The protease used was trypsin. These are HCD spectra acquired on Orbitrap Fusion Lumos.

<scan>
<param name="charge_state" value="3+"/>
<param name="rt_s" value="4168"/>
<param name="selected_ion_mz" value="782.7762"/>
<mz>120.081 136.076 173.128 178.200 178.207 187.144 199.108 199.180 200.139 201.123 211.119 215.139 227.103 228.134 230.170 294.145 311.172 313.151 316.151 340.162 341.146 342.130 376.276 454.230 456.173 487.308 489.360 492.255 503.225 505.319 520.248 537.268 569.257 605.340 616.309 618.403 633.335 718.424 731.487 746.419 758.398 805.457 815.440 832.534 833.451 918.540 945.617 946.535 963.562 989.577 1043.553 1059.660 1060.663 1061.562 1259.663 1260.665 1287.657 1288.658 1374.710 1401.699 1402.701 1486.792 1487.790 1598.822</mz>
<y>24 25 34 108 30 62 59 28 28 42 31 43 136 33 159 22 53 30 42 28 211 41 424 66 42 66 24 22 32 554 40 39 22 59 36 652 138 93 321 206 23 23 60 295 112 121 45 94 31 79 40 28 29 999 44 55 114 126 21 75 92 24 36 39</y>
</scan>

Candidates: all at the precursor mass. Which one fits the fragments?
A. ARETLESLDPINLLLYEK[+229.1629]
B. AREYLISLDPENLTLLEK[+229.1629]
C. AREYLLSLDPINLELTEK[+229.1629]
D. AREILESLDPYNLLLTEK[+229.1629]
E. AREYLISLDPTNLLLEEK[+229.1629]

The answer is AREYLISLDPENLTLLEK[+229.1629], option B. b and y ions that find a matching peak: 2 for A, 15 for B, 8 for C, 7 for D and 11 for E.

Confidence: 0.99
Assignments:
b9	1061.562
y3	618.403
y2	505.319
y1	376.276
y4	731.487
y5	832.534
int. PEN	341.146
b6	746.419
cleaved tag	230.170
b5	633.335
int. PE	227.103
b11+i	1288.658
a8	918.540
b11	1287.657
b7	833.451
b8	946.535
a6	718.424
b12+i	1402.701
b12	1401.699
y2-18	487.308
int. PENL	454.230
int. LT-28	187.144
b7-18	815.440
int. PE-28	199.108
a5	605.340
a11+i	1260.665
y6	945.617
a11	1259.663
int. LT	215.139
int. IS	201.123
int. SLD	316.151
int. DPEN	456.173
int. DPE	342.130
b4	520.248
b9-18	1043.553
b5-17	616.309
int. IS-28	173.128
int. NL	228.134
b4-17	503.225
b2-17	211.119
y7+i	1060.663
b3-17	340.162
y7	1059.660
int. NL-28	200.139
immonium Y	136.076
a7	805.457
a4	492.255